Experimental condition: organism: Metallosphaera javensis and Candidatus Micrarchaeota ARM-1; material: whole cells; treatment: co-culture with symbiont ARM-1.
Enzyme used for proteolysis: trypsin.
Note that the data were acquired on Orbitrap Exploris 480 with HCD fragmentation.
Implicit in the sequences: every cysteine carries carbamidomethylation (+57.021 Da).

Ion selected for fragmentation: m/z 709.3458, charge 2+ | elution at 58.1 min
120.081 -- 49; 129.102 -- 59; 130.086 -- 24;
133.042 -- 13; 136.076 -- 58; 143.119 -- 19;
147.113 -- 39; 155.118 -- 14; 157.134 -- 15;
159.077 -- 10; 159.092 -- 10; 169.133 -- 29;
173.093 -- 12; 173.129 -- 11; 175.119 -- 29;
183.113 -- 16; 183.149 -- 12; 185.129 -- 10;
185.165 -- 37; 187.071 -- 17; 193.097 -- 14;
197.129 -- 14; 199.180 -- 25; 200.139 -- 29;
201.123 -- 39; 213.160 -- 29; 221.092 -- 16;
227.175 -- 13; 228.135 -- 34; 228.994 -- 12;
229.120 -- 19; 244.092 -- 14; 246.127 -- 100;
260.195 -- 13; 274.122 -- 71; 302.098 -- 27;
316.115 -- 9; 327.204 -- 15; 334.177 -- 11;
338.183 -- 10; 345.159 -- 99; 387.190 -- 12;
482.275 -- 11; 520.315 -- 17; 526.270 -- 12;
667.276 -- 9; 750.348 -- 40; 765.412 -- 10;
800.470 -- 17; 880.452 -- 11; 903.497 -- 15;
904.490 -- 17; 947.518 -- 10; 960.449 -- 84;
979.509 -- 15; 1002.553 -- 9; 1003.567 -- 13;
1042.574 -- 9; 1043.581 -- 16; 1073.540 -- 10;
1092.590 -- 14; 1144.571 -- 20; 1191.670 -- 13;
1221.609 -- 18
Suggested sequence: CIAIPSSYTMFK
Confidence: probable, 90%
Theoretical neutral mass: 1416.6781 Da; Share of listed intensity explained: 43%; Cleavages seen: 5 of 11
Annotation:
  147.11 y1
  526.27 y4
  960.45 y8
  1073.54 y9
  1144.57 y10
  274.12 b2
  345.16 b3
  129.10 y1-H2O
  130.09 y1-NH3
  133.04 a1
  246.13 a2
  667.28 int. PSSYTM
  120.08 immonium F
  136.08 immonium Y